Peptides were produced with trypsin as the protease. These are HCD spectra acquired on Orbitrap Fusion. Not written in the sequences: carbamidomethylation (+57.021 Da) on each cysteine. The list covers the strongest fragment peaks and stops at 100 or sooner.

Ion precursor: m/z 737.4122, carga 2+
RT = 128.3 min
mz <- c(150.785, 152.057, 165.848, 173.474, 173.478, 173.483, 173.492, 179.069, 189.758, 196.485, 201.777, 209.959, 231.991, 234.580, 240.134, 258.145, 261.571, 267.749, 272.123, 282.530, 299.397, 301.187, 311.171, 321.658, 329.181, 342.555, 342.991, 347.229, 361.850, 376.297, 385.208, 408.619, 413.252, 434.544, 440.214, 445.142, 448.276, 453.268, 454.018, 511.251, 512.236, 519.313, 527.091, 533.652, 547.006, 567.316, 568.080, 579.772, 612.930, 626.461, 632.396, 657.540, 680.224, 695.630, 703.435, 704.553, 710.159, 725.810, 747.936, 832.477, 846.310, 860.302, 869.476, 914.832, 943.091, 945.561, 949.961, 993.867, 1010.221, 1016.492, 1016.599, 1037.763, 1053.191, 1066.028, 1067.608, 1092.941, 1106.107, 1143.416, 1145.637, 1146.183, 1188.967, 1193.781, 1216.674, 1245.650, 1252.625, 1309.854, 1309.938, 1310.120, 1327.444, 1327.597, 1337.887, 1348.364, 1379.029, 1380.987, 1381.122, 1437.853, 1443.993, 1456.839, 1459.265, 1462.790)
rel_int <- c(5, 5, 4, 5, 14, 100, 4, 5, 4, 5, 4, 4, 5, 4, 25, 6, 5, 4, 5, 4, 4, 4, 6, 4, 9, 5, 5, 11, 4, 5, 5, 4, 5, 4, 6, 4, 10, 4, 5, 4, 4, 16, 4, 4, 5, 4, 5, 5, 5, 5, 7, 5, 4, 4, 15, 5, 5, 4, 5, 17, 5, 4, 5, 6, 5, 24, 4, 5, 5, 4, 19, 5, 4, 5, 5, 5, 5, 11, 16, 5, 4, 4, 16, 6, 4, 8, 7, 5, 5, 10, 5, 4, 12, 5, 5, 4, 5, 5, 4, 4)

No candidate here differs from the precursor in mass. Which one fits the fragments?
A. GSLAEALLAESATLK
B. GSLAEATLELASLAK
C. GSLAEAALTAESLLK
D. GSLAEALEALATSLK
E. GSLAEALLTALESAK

D, namely GSLAEALEALATSLK. The number of matched b and y ions is 8 for A, 6 for B, 6 for C, 12 for D and 7 for E.

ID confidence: confident, 99%
Explained peaks: {"b3-H2O+": 240.13, "b3+": 258.15, "internal AEA": 272.12, "a4+": 301.19, "b4-H2O+": 311.17, "b4+": 329.18, "y3+": 347.23, "internal LAEA": 385.21, "b5-H2O+": 440.21, "y4+": 448.28, "b6-H2O+": 511.25, "y5+": 519.31, "y6+": 632.40, "y7+": 703.44, "y8+": 832.48, "y9+": 945.56, "y10+": 1016.60, "y11+": 1145.64, "y12+": 1216.67}